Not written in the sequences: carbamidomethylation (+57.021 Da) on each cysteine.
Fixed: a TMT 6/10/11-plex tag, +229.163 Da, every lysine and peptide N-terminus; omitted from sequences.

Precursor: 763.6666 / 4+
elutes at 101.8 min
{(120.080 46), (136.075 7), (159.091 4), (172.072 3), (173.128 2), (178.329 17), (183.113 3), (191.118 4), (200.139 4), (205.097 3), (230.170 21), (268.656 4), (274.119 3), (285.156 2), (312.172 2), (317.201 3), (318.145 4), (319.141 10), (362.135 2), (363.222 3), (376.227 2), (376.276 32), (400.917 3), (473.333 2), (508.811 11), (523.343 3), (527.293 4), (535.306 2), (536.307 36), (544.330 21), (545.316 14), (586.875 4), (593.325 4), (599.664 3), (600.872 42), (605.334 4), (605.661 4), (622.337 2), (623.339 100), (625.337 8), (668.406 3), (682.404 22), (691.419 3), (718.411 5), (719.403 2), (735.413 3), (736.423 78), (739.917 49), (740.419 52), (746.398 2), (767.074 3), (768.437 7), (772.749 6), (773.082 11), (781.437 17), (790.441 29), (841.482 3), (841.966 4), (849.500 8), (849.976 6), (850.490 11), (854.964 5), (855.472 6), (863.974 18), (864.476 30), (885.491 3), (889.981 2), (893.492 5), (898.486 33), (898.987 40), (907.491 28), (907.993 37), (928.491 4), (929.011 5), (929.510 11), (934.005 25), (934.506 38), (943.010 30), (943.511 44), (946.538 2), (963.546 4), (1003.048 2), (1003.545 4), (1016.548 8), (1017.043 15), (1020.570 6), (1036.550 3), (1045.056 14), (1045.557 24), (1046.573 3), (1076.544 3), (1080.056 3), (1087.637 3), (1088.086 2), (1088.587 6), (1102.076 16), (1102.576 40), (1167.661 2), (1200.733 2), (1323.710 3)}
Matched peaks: 120.080 immonium F; 136.075 immonium Y; 172.072 internal GN; 205.097 internal FG; 230.170 cleaved tag; 268.656 y2++; 285.156 internal GNI; 312.172 y3++; 317.201 b1+; 319.141 internal FGN; 376.276 y1+; 508.811 b5++; 536.307 y2+; 544.330 b6++; 545.316 b3+; 600.872 b7++; 605.334 y3-H2O+; 623.339 y3+; 682.404 b8++; 718.411 y4-H2O+; 719.403 y4-NH3+; 736.423 y4+; 739.917 b9++; 740.419 b9++ M+1; 781.437 b10-H2O++; 790.441 b10++; 849.500 y5+; 854.964 b11-H2O++; 855.472 b11-H2O++ M+1; 863.974 b11++; 864.476 b11++ M+1; 898.486 b12-H2O++; 898.987 b12-H2O++ M+1; 907.491 b12++; 907.993 b12++ M+1; 934.005 b13-H2O++; 934.506 b13-H2O++ M+1; 943.010 b13++; 943.511 b13++ M+1; 963.546 y6+; 1003.545 y7-NH3+; 1016.548 b14++; 1017.043 b14++ M+1; 1020.570 y7+; 1036.550 b15-NH3++; 1045.056 b15++; 1045.557 b15++ M+1; 1102.076 b16++; 1102.576 b16++ M+1; 1200.733 b7+
Hits:
1) SIDNKALYDTFSAFGNILSCK, confident
Mods: only the fixed ones | Formula: C129[13C]12H222N29[15N]3O40S | Theoretical neutral mass: 3050.6355 Da | Bond coverage: 18 of 20 | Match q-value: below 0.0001 | Measured neutral mass: 3050.637 Da

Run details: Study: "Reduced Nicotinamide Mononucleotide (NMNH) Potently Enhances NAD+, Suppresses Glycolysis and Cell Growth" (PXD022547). Species sampled: Homo sapiens. Experimental condition: material: cultured cells. Protease for the digest: trypsin. Spectra from Orbitrap Fusion Lumos, fragmentation method HCD.